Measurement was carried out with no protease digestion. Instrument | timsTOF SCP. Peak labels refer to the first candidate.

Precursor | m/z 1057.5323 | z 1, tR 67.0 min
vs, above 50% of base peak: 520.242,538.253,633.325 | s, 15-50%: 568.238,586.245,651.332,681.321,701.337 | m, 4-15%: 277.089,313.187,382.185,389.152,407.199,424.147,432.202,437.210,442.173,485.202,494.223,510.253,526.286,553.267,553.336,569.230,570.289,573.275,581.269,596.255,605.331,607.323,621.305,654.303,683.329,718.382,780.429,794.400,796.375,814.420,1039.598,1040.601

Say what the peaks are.
407.199: y3 +LQM[Oxidation]
718.382: y6 +PTL
437.210: b4
538.253: b5 +T
651.332: b6 +L
701.337: y6-17
520.242: b5-18
633.325: b6-18
510.253: a5
553.336: internal PTLLQ

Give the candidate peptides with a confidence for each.
  [Gln->pyro-Glu]-QLDPTLLQM[Oxidation] (99%)

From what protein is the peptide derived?
Transcriptional repressor CTCF (CTCF, P49711), residues 65 to 73.

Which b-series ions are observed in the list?
b4, b5 and b6.